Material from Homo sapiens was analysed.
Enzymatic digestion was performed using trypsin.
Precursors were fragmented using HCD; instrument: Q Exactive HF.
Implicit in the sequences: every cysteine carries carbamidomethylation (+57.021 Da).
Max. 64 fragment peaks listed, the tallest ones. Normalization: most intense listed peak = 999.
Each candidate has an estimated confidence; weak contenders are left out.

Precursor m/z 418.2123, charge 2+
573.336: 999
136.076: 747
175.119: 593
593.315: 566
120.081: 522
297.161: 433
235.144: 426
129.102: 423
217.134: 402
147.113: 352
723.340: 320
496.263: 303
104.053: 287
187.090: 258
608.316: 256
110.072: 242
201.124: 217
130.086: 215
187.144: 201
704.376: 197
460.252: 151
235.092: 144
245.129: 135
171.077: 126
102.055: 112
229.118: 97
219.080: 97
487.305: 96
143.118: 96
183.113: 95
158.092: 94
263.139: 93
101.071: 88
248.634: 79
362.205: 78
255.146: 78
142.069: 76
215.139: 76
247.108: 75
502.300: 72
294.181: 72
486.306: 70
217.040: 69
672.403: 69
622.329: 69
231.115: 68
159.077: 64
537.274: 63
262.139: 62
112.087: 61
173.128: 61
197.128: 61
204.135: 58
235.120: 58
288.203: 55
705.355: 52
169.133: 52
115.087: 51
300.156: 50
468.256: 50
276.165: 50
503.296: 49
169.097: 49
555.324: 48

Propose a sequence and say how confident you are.
MMAEVVR - confident

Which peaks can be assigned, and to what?
| m/z | ion |
|---|---|
| 102.055 | E immonium |
| 104.053 | M immonium |
| 112.087 | R-NH3 immonium |
| 158.092 | y1-NH3 |
| 175.119 | y1 |
| 235.092 | a2 |
| 300.156 | internal-AEV |
| 502.300 | y4 |
| 555.324 | y5-H2O |
| 573.336 | y5 |
| 704.376 | y6 |

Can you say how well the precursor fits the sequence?
m/z calculated: 418.2119. Resulting error: +1.0 ppm.

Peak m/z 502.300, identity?
m/z 502.300 corresponds to y4, i.e. the last 4 residues (EVVR), charge 1+.